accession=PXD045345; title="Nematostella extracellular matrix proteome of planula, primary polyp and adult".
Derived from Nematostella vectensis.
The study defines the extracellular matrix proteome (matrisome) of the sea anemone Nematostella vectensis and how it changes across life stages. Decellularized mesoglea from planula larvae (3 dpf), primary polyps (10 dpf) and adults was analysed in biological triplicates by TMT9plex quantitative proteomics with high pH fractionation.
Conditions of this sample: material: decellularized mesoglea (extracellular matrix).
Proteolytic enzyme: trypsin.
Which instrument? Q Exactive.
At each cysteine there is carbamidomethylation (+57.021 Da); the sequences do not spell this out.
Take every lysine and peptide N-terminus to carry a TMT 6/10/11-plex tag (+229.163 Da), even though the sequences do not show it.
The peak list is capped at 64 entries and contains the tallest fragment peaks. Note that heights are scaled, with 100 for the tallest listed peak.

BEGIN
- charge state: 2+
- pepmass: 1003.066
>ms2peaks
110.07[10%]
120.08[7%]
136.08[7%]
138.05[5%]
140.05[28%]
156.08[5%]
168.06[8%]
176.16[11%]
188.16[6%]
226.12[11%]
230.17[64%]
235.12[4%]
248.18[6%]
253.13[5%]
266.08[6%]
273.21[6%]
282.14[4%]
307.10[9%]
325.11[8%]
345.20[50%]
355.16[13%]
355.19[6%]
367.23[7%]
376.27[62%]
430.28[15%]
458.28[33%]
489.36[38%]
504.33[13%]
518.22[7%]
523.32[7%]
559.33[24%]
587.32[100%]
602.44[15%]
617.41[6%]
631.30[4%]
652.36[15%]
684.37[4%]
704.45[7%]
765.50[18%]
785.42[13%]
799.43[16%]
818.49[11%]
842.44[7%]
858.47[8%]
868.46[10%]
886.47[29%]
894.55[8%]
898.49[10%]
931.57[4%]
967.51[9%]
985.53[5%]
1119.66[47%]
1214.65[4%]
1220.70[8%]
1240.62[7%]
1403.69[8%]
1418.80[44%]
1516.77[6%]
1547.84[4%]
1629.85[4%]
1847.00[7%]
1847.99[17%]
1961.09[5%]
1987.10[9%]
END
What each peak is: 376.27 -> y1, 489.36 -> y2, 602.44 -> y3, 765.50 -> y4, 894.55 -> y5, 1119.66 -> y7, 1220.70 -> y8, 1418.80 -> y10, 1547.84 -> y11, 345.20 -> b1, 458.28 -> b2, 587.32 -> b3, 684.37 -> b4, 785.42 -> b5, 886.47 -> b6, 1240.62 -> b9, 1403.69 -> b10, 1516.77 -> b11, 1629.85 -> b12, 868.46 -> b6-18, 430.28 -> a2, 559.33 -> a3, 858.47 -> a6, 226.12 -> internal PQ, 355.16 -> internal PQE, 518.22 -> internal PQEY, 631.30 -> internal PQEYI, 136.08 -> imm(Y), 230.17 -> cleaved tag
Interpretation: DLEPTTPQEYILK (confidence 99%)
Modifications: only the fixed ones
Elemental formula: C86[13C]8H151N17[15N]2O28
Monoisotopic mass: 2004.1185 Da
Backbone bonds with an ion: 11 of 12
Source protein: Intraflagellar transport protein 56 (NEMVEDRAFT_v1g141906, A7T1L6)
Residues: 12-24
Taxon: Nematostella vectensis
Precursor neutral mass: 2004.117 Da
Residues the ladder does not order: P7-Q8